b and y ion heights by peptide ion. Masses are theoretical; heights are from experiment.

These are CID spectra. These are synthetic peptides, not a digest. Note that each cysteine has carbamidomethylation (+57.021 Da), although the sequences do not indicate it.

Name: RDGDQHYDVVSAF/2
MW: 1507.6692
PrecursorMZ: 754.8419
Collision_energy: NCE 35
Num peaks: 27
237.123 3 y2
272.135 1 b2
324.155 3 y3
355.154 3 b6²⁺
423.224 3 y4
436.686 5 b7²⁺
444.184 13 b4
494.199 41 b8²⁺
522.292 3 y5
533.254 1 y9²⁺
543.734 94 b9²⁺
572.242 6 b5
590.767 1 y10²⁺
593.268 100 b10²⁺
619.278 3 y11²⁺
637.319 50 y6
672.302 41 b12²⁺
676.791 1 y12²⁺
709.301 15 b6
800.383 1 y7
872.365 12 b7
937.441 3 y8
987.391 10 b8
1065.500 5 y9
1086.460 21 b9
1185.528 18 b10
1237.548 3 y11

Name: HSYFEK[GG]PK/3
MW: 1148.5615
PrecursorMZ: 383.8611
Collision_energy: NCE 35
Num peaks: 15
147.113 3 y1
225.098 4 b2
243.655 17 y3²⁺
244.166 100 y2
268.119 2 b4²⁺
308.177 2 y4²⁺
332.640 8 b5²⁺
388.162 18 b3
453.709 74 b6²⁺
486.303 40 y3
502.235 2 b7²⁺
506.759 1 y7²⁺
535.230 38 b4
615.346 14 y4
664.273 18 b5

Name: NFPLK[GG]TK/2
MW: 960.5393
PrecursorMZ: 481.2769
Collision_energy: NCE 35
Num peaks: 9
248.160 3 y2
262.119 21 b2
350.721 18 y5²⁺
424.255 12 y6²⁺
472.255 25 b4
490.298 2 y3
603.382 2 y4
700.435 100 y5
714.393 1 b5

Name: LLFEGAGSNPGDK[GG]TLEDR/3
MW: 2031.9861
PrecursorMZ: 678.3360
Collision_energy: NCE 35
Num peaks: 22
227.175 5 b2
290.146 1 y2
374.244 3 b3
419.188 2 y3
438.233 2 y6²⁺
503.286 4 b4
532.273 3 y4
560.308 1 b5
572.783 12 y9²⁺
629.805 4 y10²⁺
631.345 5 b6
633.320 3 y5
701.831 16 y12²⁺
737.350 6 y13²⁺
765.861 54 y14²⁺
830.382 25 y15²⁺
872.431 1 b16²⁺
875.458 2 y6
889.441 2 b9
903.916 100 y16²⁺
960.458 4 y17²⁺
1144.559 3 y9